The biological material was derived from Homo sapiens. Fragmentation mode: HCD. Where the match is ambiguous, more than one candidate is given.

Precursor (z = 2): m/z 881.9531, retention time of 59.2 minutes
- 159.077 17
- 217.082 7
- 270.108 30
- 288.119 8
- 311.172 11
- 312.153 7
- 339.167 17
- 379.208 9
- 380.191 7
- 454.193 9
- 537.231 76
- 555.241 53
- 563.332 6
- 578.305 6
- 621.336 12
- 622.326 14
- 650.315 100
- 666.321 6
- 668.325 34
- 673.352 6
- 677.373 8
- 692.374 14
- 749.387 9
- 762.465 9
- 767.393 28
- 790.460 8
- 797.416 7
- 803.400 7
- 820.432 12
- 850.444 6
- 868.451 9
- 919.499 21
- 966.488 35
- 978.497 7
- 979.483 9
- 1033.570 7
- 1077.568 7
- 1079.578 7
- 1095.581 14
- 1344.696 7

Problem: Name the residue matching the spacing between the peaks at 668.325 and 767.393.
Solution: A residue mass of 99.068, that of valine (V), matches the observed gap of 99.068.

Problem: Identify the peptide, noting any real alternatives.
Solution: (pyro)-QNLDTIVQAIQHIEGT (0.99)

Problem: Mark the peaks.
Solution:
| m/z | ion |
|---|---|
| 650.32 | b6-H2O |
| 537.23 | b5-H2O |
| 555.24 | b5 |
| 966.49 | b9 |
| 668.33 | b6 |
| 767.39 | b7 |
| 159.08 | y2-H2O |
| 339.17 | b3 |
| 1095.58 | y10 |
| 311.17 | a3 |
| 979.48 | y9-NH3 |
| 454.19 | b4 |
| 868.45 | y8 |
| 379.21 | int(IQH) |
| 749.39 | b7-H2O |
| 288.12 | y3-H2O |
| 797.42 | y7 |
| 217.08 | int(DT) |
| 1077.57 | y10-H2O |
| 380.19 | int(HIE) |
| 1344.70 | b12 |
| 978.50 | y9-H2O |
| 1079.58 | b10 |
| 850.44 | y8-H2O |
| 666.32 | y6-H2O |

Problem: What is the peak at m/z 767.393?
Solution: The peak at m/z 767.393 is b7: the first 7 residues (QNLDTIV), charge 1+.